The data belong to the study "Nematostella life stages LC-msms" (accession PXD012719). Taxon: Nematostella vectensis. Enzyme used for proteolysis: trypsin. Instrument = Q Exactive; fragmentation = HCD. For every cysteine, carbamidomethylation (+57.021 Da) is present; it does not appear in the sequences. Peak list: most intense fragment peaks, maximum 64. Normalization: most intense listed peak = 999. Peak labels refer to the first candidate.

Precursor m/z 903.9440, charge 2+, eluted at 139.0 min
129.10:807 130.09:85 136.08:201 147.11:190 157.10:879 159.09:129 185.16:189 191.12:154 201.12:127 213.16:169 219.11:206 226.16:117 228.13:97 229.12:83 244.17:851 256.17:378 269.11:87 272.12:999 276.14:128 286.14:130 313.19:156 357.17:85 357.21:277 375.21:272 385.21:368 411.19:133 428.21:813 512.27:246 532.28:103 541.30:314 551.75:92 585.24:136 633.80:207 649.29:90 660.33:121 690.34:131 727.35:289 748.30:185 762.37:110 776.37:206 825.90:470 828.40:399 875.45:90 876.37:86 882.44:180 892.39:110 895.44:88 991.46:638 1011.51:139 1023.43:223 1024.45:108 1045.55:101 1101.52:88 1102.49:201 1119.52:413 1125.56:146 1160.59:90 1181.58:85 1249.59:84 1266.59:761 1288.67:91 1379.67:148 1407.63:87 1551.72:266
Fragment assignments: 147.11 is y1; 244.17 is y2; 375.21 is y3; 512.27 is y4; 727.35 is y6; 828.40 is y7; 991.46 is y8; 1119.52 is y9; 1266.59 is y10; 633.80 is y10++; 1379.67 is y11; 690.34 is y11++; 1551.72 is y13; 776.37 is y13++; 825.90 is y14++; 157.10 is b1; 256.17 is b2; 313.19 is b3; 428.21 is b4; 541.30 is b5; 130.09 is y1-NH3; 226.16 is y2-H2O; 1101.52 is y9-H2O; 1102.49 is y9-NH3; 551.75 is y9-NH3++; 129.10 is a1; 895.44 is precursor-NH3++; 201.12 is DI-CO internal; 229.12 is DI internal; 269.11 is HM internal; 272.12 is VGD internal; 276.14 is FQ internal; 286.14 is GDI internal; 385.21 is VGDI internal; 136.08 is immonium Y
Assignment: [+43.0058]-IVGDIFQYTSQHMPK
Probability correct: 0.85
PTMs: carbamylation on the N-terminus
Elemental formula: C81H123N21O24S
Theoretical neutral mass: 1805.8771 Da
Error: -2.0 ppm
Bonds covered: 13 of 14
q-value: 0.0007
Source protein: methylmalonyl-CoA mutase (NEMVEDRAFT_v1g238314, A7RHJ6)
Position in protein: 236-250
Organism: Nematostella vectensis
Order not fixed by the main ion series: S10-Q11